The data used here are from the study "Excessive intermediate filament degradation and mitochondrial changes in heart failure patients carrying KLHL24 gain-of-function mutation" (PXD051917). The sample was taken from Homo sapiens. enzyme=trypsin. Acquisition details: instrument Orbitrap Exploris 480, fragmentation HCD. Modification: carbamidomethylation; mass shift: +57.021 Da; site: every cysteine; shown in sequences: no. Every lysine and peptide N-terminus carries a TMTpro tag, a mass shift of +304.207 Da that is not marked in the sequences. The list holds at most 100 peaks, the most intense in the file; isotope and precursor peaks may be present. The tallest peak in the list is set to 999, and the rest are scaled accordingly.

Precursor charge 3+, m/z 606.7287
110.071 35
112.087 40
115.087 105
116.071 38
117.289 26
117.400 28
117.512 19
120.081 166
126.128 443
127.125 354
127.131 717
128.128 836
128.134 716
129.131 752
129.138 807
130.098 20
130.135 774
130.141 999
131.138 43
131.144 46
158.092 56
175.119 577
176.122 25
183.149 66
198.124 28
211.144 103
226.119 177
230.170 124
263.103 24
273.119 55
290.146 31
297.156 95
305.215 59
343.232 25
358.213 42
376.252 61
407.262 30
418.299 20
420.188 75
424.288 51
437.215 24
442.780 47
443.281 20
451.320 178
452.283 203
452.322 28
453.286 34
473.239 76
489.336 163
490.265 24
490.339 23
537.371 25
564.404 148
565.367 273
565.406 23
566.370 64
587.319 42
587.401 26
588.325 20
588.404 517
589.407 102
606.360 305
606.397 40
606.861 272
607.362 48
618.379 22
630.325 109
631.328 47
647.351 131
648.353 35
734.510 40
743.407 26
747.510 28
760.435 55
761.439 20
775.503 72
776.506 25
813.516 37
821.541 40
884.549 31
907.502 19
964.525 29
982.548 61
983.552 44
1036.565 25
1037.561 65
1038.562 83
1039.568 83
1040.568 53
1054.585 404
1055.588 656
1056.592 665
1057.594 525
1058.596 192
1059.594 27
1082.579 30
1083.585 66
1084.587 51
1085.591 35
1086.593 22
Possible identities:
1) AIVPQALSGIIK [99%]
Modifications: only the fixed ones; Chemical formula: C72[13C]14H150N16[15N]4O21; Calculated mass: 1817.1636 Da; Cleavages seen: 9 of 11; Protein's organism: Homo sapiens
What each peak is: reporter ion 126.128, reporter ion 127.125, reporter ion 127.131, reporter ion 128.128, reporter ion 128.134, reporter ion 129.131, reporter ion 129.138, reporter ion 130.135, reporter ion 130.141, reporter ion 131.138, reporter ion 131.144, cleaved tag 305.215, b1 376.252, y1 451.320, y1 iso1 452.322, b2 489.336, b2 iso1 490.339, y2 564.404, y2 iso1 565.406, b3 588.404, b3 iso1 589.407, y4 734.510, b5 813.516, y5 821.541, b6 884.549
Likely also present: FLPLFDR, charge 2, m/z 606.36; its peaks: y1 175.119, y2 290.146, y3 437.215, b2 565.367, y5 647.351, y6 760.435, b4 775.503